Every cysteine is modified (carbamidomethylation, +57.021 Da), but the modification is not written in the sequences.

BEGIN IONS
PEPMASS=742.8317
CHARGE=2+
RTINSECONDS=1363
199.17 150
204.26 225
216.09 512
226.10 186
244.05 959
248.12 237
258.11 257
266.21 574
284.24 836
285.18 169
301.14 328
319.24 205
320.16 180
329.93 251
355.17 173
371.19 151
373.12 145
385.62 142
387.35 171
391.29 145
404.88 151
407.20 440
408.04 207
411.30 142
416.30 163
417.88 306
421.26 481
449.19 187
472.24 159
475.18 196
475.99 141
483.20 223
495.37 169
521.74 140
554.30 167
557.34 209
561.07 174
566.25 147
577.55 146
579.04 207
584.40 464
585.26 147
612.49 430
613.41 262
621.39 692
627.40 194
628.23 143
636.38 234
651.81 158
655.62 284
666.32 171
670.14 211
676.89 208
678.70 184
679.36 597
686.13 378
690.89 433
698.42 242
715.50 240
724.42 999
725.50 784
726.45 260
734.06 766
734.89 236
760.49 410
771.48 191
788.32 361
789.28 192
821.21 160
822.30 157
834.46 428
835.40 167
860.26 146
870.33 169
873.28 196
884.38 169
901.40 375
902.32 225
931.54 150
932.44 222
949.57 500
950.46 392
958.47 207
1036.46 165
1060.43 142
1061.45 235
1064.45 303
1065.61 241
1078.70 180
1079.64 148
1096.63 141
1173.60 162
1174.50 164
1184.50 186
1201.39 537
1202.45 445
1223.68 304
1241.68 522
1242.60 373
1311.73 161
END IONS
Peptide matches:
1. NEYEDHIYHHK: 99%
PTMs: none
Elemental formula: C66H89N19O21
Precursor mass error: +0.5 ppm
Backbone bonds with an ion: 9 of 10
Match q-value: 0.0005
Peaks accounted for:
244.05  b2
284.24  y2
734.06  prec-H2O++
621.39  y9++
266.21  y2-H2O
1201.39  b9
1241.68  y9
216.09  a2
949.57  y7
421.26  y3
584.40  y4
1202.45  b9 iso1
407.20  b3
834.46  y6
686.13  y10++
901.40  b7
1242.60  y9 iso1
788.32  b6
417.88  y6++
1064.45  b8
1065.61  b8 iso1
902.32  b7 iso1
932.44  y7-NH3
789.28  b6 iso1
226.10  b2-H2O
1184.50  b9-NH3
884.38  b7-NH3
835.40  y6 iso1
585.26  y4 iso1

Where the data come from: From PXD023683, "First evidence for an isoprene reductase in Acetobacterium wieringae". Recorded for this sample: organism: enrichment culture (Acetobacterium wieringae and Comamonas sp.); material: cells; medium: H2/bicarbonate minimal medium; treatment: isoprene; time: 10 days. The digest was prepared with trypsin. Instrument = Orbitrap Fusion Lumos; fragmentation = HCD. Fragment tolerance: 0.5 m/z.